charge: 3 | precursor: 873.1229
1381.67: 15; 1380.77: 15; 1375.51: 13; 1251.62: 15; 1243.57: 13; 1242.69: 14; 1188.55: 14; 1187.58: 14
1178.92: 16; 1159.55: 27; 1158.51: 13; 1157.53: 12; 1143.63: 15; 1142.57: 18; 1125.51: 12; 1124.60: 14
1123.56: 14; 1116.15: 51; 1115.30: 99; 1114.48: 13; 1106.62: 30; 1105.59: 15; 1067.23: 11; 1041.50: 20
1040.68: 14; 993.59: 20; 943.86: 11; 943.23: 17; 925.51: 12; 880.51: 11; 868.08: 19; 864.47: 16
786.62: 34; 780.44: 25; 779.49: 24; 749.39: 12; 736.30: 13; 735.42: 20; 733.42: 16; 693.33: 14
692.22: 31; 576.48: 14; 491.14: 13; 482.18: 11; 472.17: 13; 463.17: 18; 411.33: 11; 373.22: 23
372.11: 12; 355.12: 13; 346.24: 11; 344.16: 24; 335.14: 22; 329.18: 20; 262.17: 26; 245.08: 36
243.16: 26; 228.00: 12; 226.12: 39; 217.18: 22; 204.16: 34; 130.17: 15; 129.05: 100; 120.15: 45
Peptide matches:
1. FNKPFVFLMIEQN(deam)TKSPLFMGK (medium)
2. FNKPFVFLMIEQ(deam)NTKSPLFMGK (very low)
Same sequence; the site is what is uncertain.
Protein: Alpha-1-antitrypsin (SERPINA1, P01009)
Taxon: Homo sapiens
Matched peaks for the first candidate:
ion	m/z
y2	204.16
y3	335.14
y4	482.18
y6	692.22
y7	779.49
y10	1123.56
y11	1251.62
y12	1380.77
y16^2	943.23
y19^2	1114.48
y20^2	1178.92
b2	262.17
b6	733.42
b7	880.51
b8	993.59
b9	1124.60
b19^2	1142.57
y1-18	129.05
b2-17	245.08
b3-17	373.22
y10-18 or y19-18^2	1105.59
b9-18 or y10-17	1106.62
Imm-F	120.15
y6 13C	693.33
b9 13C	1125.51
y12 13C	1381.67

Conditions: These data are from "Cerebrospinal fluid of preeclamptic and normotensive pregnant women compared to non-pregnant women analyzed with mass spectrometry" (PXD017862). Source organism: Homo sapiens. Protease used: trypsin. Recorded with HCD fragmentation (instrument: Orbitrap Fusion Lumos). Fragments were measured at unit resolution, so match them within 0.5 m/z.